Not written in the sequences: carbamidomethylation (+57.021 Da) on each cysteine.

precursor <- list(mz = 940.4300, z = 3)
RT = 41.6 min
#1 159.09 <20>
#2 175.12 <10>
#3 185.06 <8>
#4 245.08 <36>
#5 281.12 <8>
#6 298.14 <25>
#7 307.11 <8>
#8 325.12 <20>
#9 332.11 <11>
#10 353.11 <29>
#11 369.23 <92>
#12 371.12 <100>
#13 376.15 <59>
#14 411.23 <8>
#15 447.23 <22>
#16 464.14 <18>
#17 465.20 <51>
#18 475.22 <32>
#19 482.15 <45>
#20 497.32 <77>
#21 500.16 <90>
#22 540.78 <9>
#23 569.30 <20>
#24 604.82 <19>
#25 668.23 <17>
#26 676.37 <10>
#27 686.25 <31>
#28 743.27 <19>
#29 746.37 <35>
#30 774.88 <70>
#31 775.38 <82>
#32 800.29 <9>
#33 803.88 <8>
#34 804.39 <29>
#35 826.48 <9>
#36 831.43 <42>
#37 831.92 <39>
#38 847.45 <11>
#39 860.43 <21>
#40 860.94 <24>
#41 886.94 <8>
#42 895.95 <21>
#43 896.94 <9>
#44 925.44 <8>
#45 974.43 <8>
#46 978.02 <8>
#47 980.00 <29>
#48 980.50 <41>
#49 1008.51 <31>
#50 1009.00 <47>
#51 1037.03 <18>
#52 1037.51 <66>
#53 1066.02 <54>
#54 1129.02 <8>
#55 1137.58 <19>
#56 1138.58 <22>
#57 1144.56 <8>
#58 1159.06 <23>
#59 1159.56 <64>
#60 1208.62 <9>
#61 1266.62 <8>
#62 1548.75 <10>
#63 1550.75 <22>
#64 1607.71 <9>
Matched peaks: Imm-W = 159.09, y1+ = 175.12, internal PAE = 298.14, internal SDE = 332.11, y3+ = 369.23, internal PAEL = 411.23, y4+ = 497.32, y9++ = 540.78, y10++ = 569.30, y11++ = 604.82, y14++ = 746.37, y15++ = 774.88, y15++ M+1 = 775.38, y16++ = 831.43, y17-H2O++ = 886.94, y17++ = 895.95, y19++ = 980.00, y19++ M+1 = 980.50, y20++ = 1008.51, y21++ = 1037.03, y10+ = 1137.58, y10+ M+1 = 1138.58, y11+ = 1208.62, y15+ = 1548.75
Proposed peptides: {"[Carbamyl]-Q[Deamidated]GSDEWGGPAELGPGEAGPGWQDKPPR": "fairly high", "[Carbamyl]-QGSDEWGGPAELGPGEAGPGWQDKPPR picked at isotope +1": "very low"}
Either deamidation, or the instrument picked a heavier isotope.
Formula: C122H175N35O43; Calculated mass: 2818.2583 Da; Mass error: +3.5 ppm; Cleavages seen: 13 of 26; Species: Homo sapiens; Order not shown by the fragments: Q1-W6, P9-A10, P14-E16, P19-D23

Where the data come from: The sample derives from Homo sapiens. Digestion protease: trypsin. Which fragmentation method? HCD.